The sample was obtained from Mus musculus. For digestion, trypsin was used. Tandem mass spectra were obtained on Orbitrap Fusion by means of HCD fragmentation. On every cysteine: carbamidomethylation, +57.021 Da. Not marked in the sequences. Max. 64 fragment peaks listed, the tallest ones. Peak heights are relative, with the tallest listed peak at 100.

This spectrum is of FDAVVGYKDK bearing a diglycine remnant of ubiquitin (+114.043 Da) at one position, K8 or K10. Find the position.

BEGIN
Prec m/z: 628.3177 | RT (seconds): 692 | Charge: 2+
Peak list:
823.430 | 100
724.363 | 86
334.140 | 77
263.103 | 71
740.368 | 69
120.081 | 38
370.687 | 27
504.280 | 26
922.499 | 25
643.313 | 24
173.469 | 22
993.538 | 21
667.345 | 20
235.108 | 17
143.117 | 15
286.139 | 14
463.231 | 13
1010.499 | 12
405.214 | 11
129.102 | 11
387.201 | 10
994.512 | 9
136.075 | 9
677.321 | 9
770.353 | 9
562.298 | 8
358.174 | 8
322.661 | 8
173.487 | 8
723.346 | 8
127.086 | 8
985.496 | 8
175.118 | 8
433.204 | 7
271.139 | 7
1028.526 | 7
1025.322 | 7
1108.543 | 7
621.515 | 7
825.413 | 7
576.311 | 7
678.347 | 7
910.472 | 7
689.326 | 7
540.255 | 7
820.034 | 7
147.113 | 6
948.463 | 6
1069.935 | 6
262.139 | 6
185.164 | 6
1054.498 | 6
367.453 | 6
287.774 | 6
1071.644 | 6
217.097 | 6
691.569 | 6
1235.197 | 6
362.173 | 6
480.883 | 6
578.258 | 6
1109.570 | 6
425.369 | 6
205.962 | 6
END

The site is K8, that is, FDAVVGYK(+114.04)DK. Checked against y1 at 147.113 and y2 at 262.139: K8 fits, no fit for K10.

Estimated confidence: 99%
Annotated peaks:
imm F	120.081
y1-H2O	129.102
imm Y	136.075
y1	147.113
a2	235.108
y2	262.139
b2	263.103
internal DAV	286.139
b3	334.140
internal K(+114.04)D	358.174
a4	405.214
b4	433.204
internal GYK(+114.04)	463.231
y3	504.280
internal VGYK(+114.04)	562.298
internal GYK(+114.04)D	578.258
y4	667.345
y5	724.363
y6	823.430
y7	922.499
y8	993.538